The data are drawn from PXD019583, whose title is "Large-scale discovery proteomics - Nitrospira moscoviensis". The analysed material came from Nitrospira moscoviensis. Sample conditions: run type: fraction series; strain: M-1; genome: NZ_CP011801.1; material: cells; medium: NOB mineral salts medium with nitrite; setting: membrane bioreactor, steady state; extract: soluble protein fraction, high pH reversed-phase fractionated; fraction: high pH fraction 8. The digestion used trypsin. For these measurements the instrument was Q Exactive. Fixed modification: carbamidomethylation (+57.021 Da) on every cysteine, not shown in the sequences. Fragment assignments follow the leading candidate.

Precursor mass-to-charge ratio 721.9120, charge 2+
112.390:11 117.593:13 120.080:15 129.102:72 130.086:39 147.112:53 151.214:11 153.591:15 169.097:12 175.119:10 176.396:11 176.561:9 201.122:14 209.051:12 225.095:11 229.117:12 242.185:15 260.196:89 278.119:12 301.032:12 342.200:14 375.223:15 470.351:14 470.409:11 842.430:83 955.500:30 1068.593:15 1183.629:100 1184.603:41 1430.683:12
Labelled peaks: y_1 (147.112), y_2 (260.196), y_3 (375.223), b_7 (842.430), b_9 (1068.593), b_10 (1183.629), y_1-H2O (129.102), y_1-NH3 (130.086), y_2-H2O (242.185), internal-LD-CO (201.122), internal-LD (229.117), internal-LDL (342.200)
Ranking:
#1 LRETNLDLLDLK (strong, 90%)
Elemental formula: C63H111N17O21
Monoisotopic mass: 1441.8140 Da
Error: -3.2 ppm
Protein match: AMP nucleosidase (NITMOv2_4287, A0A0K2GIH1)
Protein positions: 51-62
Residues whose order the peaks leave open: L1-D7